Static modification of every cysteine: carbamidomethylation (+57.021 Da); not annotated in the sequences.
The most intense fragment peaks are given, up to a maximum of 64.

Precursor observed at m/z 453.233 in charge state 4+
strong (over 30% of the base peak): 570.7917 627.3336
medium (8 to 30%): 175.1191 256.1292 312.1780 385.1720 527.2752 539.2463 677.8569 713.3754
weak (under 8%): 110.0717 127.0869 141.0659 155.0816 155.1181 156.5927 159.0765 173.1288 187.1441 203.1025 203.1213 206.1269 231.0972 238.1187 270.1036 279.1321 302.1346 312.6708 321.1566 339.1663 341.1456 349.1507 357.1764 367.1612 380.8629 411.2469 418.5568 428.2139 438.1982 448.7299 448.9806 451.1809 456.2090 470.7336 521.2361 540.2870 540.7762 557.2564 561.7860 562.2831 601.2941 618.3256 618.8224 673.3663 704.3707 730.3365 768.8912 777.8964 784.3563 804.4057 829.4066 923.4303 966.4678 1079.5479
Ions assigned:
mz,ion
175.1191,y1 +R
312.1780,y2 +H
156.5927,y2^2
411.2469,y3 +V
206.1269,y3^2
540.2870,y4 +E
784.3563,y6 +ED
470.7336,y7^2 +R
527.2752,y8^2 +I
570.7917,y9^2 +S
380.8629,y9^3
627.3336,y10^2 +I
418.5568,y10^3
677.8569,y11^2 +T
713.3754,y12^2 +A
777.8964,y13^2 +E
155.0816,b2 +PG
256.1292,b3 +T
385.1720,b4 +E
456.2090,b5 +A
557.2564,b6 +T
923.4303,y7-NH3
561.7860,y9-H2O^2
562.2831,y9-NH3^2
618.3256,y10-H2O^2
618.8224,y10-NH3^2
704.3707,y12-H2O^2
768.8912,y13-H2O^2
238.1187,b3-H2O
367.1612,b4-H2O
438.1982,b5-H2O
539.2463,b6-H2O
127.0869,a2
357.1764,a4
428.2139,a5
448.7299,parent-H2O^4
448.9806,parent-NH3^4
141.0659,internal GT-H2O
159.0765,internal GT
203.1025,internal TE-CO
231.0972,internal TE
302.1346,internal TEA
110.0717,imm H
Putative IDs:
1) PGTEATISIREDEVHR, 0.99
Mods: none; Formula: C75H124N24O28; Source protein: Epithelial sodium channel subunit delta (SCNN1D, P51172); Location: 511-526; Protein's organism: Homo sapiens; Neutral mass: 1808.903 Da

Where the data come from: Material from Homo sapiens was analysed. Digestion was done with trypsin. Fragmentation by HCD.